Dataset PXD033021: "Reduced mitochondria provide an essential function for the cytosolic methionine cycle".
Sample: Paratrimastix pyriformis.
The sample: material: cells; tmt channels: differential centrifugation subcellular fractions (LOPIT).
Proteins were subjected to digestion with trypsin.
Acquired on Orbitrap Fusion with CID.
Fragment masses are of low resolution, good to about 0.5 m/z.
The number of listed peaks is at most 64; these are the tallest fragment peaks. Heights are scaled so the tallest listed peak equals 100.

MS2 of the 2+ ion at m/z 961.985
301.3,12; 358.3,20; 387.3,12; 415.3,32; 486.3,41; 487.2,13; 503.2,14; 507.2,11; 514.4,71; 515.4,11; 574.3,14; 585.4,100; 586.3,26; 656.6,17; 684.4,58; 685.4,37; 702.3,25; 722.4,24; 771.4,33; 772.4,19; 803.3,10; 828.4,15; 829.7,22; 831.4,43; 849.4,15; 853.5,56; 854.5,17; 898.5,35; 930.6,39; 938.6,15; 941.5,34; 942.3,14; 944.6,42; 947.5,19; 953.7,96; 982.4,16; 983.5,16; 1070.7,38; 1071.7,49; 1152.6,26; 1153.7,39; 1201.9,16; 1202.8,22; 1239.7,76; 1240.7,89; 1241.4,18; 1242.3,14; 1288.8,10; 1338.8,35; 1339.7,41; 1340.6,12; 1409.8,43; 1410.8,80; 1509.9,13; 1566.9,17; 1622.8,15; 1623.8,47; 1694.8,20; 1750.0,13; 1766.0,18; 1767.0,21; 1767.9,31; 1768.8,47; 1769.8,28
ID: [+229.1629]-AGGVAVSGLEMSQNSMR
How sure: firm, 99%
Measured neutral mass: 1921.955 Da | Residues whose order the peaks leave open: N14-R17
Explained peaks: b5 585.4, y11 1239.7, b4 514.4, b6 684.4, y7 853.5, y13 1409.8, b10 1070.7, y12 1338.8, b9 941.5, b7 771.4, b3 415.3, y10 1152.6, b5 isotope 586.3, y6 722.4, b2 358.3, b7 isotope 772.4, y7 isotope 854.5, a6 656.6, b11 1201.9, y8 982.4, y16 1622.8, b8 828.4, b9 isotope 942.3, b1 301.3, a3 387.3, b4 isotope 515.4, y4 507.2, b12 1288.8